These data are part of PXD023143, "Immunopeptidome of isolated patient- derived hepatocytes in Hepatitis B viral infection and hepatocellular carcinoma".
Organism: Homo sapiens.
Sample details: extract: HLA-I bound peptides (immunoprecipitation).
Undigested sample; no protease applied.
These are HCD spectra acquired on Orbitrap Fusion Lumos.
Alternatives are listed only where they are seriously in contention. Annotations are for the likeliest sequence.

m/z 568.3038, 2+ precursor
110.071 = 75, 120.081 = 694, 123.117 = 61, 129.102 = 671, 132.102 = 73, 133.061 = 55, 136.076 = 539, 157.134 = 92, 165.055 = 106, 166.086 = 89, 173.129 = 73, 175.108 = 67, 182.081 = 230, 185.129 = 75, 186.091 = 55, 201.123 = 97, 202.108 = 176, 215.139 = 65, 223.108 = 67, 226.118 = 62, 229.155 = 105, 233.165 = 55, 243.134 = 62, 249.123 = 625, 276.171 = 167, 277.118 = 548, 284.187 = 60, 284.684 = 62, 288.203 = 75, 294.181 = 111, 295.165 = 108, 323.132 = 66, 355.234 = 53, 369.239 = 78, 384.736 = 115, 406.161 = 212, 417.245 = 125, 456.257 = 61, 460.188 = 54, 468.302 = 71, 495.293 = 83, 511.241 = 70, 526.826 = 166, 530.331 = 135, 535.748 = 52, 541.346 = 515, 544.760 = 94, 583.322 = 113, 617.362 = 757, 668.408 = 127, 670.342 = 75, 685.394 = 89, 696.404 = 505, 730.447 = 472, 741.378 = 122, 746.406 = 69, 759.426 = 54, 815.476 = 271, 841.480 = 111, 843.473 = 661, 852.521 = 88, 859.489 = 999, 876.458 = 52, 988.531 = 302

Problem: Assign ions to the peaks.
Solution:
120.081 → immonium F
132.102 → y1
173.129 → int(LS-CO)
201.123 → int(LS)
215.139 → int(EL-CO)
243.134 → int(EL)
249.123 → a2
277.118 → b2
288.203 → y2
406.161 → b3
417.245 → y3
530.331 → y4
617.362 → y5
730.447 → y6
841.480 → y7-H2O
859.489 → y7
988.531 → y8

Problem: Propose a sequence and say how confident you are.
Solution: FEELSLERI, 99%

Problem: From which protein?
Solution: Carbamoyl-phosphate synthase [ammonia], mitochondrial (CPS1, P31327), residues 1032 to 1040.

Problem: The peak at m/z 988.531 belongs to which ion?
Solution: m/z: 988.531 | Ion: y8 | Description: the last 8 residues (EELSLERI), charge 1+

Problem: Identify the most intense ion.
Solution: Ion: y7. m/z: 859.489. Corresponds to the last 7 residues (ELSLERI), charge 1+.

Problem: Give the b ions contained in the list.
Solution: b2 and b3.